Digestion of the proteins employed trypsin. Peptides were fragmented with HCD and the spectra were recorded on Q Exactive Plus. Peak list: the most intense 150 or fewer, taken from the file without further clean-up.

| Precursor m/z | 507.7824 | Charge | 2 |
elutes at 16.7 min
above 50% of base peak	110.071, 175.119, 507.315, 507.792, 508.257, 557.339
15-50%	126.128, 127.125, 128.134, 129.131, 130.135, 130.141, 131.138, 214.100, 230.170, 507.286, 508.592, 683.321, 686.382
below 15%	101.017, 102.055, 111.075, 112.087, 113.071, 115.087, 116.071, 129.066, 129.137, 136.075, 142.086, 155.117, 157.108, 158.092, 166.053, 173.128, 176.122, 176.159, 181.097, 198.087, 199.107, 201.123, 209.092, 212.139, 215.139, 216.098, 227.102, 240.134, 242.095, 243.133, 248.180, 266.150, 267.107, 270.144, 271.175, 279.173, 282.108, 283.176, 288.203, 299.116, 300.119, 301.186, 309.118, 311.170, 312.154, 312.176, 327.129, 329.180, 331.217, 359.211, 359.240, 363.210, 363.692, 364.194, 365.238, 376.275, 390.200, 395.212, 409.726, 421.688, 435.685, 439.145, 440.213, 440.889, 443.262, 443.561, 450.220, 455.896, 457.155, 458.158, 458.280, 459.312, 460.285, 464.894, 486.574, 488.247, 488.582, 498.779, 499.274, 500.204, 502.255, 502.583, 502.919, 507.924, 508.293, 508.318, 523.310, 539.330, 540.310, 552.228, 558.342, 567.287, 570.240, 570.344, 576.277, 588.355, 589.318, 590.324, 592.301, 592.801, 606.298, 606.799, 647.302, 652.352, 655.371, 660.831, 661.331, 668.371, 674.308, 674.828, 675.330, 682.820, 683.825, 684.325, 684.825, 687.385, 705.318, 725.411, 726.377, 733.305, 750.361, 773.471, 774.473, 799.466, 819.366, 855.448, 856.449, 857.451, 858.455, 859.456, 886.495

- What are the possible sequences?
  1. AGSLEPTAIR, probability 99%

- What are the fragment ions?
  y1 at 175.119 | y2 at 288.203 | y3 at 359.240 | y4 at 460.285 | y5 at 557.339 | y5²⁺ at 279.173 | y6 at 686.382 | y7 at 799.466 | y8 at 886.495 | b3 at 216.098 | b4 at 329.180 | y1-H2O at 157.108 | y1-NH3 at 158.092 | y2-NH3 at 271.175 | y4-NH3 at 443.262 | y5-H2O at 539.330 | y5-NH3 at 540.310 | y6-H2O at 668.371 | b3-H2O at 198.087 | b4-H2O at 311.170 | b5-H2O at 440.213 | a4 at 301.186 | precursor-H2O²⁺ at 498.779 | precursor-NH3²⁺ at 499.274 | int. PTA at 270.144 | imm E at 102.055 | imm R-NH3 at 112.087 | reporter ion at 126.128 | reporter ion at 127.125 | reporter ion at 128.134 | reporter ion at 129.131 | reporter ion at 129.137 | reporter ion at 130.135 | reporter ion at 130.141 | reporter ion at 131.138 | y1 isotope at 176.122 | b4-H2O isotope at 312.176 | y5 isotope at 558.342 | y6 isotope at 687.385

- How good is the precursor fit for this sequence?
  Expected m/z 507.7826; deviation -0.3 ppm.

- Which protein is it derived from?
  ABC transporter substrate-binding protein (E8L03_12700, A0ABX6NI48), residues 333 to 342; number of other genes with the same peptide: 1.

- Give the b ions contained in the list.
  b3 and b4.

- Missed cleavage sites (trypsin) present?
  No.